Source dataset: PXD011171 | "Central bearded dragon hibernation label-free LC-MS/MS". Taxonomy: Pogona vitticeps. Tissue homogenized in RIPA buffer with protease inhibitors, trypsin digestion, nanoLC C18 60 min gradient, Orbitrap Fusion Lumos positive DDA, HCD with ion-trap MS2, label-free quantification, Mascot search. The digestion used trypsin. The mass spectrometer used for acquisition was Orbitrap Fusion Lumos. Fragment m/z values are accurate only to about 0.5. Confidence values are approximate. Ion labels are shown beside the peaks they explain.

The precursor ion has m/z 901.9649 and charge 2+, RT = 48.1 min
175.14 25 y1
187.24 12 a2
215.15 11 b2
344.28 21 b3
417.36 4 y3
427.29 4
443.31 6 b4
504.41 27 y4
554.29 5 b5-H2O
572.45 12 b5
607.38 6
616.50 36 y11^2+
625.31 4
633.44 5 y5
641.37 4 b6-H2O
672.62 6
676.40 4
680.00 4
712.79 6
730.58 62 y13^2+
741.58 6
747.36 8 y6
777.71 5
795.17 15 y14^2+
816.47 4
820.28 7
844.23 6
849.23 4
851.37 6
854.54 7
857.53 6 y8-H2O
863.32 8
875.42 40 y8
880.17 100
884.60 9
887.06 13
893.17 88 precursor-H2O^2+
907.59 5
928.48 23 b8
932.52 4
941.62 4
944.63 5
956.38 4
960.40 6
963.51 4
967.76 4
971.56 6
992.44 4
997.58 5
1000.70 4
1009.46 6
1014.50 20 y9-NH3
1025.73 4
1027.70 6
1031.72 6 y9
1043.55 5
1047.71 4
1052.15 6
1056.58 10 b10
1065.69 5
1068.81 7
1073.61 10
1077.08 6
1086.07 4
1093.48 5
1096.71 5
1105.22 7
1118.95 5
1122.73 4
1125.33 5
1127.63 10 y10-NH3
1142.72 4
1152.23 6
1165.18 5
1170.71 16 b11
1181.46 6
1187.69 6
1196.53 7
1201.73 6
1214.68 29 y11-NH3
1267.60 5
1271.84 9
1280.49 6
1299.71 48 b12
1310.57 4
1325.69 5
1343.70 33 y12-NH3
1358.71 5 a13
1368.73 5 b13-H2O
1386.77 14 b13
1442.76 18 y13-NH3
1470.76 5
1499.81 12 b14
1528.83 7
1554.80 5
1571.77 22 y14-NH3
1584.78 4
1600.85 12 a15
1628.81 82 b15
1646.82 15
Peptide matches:
1) TLEVESLRGANESLER (prob. 99%)
Modified residues: none
Share of listed intensity explained: 62%
Bonds covered: 12 of 15
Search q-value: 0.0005
Protein match: Alpha-internexin (INA, A0A6J0TDK1)
Protein positions: 305-320